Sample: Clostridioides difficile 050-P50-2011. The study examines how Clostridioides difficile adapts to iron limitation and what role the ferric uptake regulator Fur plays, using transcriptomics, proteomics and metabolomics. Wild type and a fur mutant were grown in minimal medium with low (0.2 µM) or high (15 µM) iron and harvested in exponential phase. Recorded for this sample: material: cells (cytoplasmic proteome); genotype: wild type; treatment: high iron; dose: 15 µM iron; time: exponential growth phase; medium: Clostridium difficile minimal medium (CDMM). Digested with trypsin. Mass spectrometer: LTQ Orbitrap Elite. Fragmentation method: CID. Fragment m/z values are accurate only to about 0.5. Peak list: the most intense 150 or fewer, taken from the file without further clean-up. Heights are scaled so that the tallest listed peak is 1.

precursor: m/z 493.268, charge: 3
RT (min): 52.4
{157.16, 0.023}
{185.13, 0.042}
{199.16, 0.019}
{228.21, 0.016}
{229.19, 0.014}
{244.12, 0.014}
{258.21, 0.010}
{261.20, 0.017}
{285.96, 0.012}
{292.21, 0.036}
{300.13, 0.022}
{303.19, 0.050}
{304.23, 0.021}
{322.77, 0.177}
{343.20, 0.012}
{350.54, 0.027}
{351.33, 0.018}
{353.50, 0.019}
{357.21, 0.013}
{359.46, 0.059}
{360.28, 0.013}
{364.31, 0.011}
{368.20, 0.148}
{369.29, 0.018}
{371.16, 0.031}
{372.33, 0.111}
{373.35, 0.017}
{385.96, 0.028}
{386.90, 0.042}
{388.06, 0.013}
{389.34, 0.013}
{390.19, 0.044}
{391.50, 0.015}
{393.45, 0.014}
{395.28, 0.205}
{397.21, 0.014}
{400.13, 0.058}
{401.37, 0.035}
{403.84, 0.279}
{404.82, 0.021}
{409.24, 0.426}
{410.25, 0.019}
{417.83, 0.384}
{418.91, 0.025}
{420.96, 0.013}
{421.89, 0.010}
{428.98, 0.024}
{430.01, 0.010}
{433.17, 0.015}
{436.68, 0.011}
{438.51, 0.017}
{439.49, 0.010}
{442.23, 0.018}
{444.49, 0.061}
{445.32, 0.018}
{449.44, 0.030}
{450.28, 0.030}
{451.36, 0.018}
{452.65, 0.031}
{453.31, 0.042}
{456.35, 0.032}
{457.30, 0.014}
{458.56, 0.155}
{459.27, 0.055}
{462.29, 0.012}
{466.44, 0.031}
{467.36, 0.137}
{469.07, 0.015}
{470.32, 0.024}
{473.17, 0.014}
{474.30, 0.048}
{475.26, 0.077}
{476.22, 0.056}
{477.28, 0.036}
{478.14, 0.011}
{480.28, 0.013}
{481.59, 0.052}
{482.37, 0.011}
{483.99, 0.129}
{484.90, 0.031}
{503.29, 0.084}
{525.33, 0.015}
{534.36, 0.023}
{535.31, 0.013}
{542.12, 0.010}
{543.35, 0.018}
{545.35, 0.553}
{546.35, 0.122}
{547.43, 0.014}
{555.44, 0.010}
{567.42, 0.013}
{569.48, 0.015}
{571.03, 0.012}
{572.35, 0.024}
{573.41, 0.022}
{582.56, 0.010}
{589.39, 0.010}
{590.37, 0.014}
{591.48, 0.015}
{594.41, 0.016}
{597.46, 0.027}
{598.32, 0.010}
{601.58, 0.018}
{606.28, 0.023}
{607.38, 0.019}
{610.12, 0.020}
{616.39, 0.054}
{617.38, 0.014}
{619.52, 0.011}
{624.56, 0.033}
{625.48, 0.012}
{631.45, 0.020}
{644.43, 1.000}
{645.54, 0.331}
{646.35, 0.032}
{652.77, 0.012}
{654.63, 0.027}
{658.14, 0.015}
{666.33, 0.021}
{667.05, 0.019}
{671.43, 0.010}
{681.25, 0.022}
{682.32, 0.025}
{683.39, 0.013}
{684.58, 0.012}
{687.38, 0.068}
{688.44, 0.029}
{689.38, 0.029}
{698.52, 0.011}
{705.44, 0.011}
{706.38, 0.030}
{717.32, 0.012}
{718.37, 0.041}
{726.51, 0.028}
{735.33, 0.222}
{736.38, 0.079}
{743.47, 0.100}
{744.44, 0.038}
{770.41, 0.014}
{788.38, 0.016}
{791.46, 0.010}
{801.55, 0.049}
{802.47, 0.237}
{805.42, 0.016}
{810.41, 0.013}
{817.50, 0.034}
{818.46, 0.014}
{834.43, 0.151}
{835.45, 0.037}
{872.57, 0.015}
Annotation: 292.21 is b2, 322.77 is y6^2, 368.20 is b6^2, 372.33 is y7^2, 417.83 is b7^2, 458.56 is b8-18^2 or b8-17^2, 467.36 is b8^2, 470.32 is y4-18, 474.30 is b4-18, 475.26 is b4-17, 545.35 is y5, 546.35 is y5 13C, 606.28 is b5, 644.43 is y6, 645.54 is y6 13C, 666.33 is b12^2, 735.33 is b6, 736.38 is b6 13C, 743.47 is y7, 744.44 is y7 13C, 834.43 is b7, 835.45 is b7 13C
Best hit: YKEANEVVGDIIK
Assignment confidence: confident, 99%
Modified residues: none
Monoisotopic mass: 1476.7824 Da
Neutral mass: 1476.782 Da
Residues whose order the peaks leave open: Y1-K2, E3-N5, G9-I12